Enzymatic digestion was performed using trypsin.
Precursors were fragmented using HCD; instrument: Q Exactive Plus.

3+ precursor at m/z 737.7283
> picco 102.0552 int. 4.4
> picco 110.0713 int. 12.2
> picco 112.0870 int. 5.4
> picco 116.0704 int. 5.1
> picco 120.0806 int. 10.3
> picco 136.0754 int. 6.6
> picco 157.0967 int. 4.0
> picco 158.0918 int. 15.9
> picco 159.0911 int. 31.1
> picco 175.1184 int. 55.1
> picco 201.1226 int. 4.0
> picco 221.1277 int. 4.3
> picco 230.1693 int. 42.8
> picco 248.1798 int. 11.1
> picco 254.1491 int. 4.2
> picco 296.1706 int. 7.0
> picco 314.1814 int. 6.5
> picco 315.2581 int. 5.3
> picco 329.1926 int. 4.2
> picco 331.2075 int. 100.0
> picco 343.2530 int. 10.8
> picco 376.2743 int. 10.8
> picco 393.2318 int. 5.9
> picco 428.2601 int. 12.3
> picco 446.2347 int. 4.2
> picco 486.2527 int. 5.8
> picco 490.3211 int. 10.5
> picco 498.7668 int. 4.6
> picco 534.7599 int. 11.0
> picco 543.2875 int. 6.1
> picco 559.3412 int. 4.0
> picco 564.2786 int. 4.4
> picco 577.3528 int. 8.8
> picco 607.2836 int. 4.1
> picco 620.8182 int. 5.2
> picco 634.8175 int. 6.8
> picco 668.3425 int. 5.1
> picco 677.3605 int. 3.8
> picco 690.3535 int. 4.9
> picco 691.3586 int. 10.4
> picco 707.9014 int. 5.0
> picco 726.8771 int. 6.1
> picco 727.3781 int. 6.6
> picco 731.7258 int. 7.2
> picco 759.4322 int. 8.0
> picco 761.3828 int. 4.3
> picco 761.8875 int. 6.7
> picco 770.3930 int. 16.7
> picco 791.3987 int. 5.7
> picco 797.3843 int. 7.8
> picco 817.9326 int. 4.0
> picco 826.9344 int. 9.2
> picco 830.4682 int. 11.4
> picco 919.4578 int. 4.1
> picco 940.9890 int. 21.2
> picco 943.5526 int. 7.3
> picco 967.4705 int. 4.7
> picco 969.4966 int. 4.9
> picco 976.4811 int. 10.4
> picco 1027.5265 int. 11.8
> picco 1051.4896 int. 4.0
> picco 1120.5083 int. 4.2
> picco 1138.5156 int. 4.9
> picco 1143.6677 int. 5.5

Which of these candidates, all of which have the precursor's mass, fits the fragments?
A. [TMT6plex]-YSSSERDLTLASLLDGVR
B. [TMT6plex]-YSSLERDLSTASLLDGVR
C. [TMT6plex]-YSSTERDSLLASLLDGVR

[TMT6plex]-YSSTERDSLLASLLDGVR, option C. Totals of matched b and y ions: 14 for A, 12 for B and 19 for C.

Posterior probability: 0.99
Matched peaks: E immonium (102.0552); R-NH3 immonium (112.0870); Y immonium (136.0754); int. GV (157.0967); y1-NH3 (158.0918); y1 (175.1184); int. SL (201.1226); cleaved tag (230.1693); y3-NH3 (314.1814); y3 (331.2075); b1 (393.2318); y4 (446.2347); b7++ (534.7599); b9++ (634.8175); b4 (668.3425); b10++ (691.3586); y13++ (707.9014); b11++ (726.8771); b11++ isotope (727.3781); p-H2O+++ (731.7258); y7 (759.4322); b12-H2O++ (761.3828); b12-H2O++ isotope (761.8875); b12++ (770.3930); b5 (797.3843); b13-H2O++ (817.9326); b13++ (826.9344); y8 (830.4682); b15++ (940.9890); y9 (943.5526); b16++ (969.4966); b7-NH3 (1051.4896); b8-NH3 (1138.5156); y11 (1143.6677)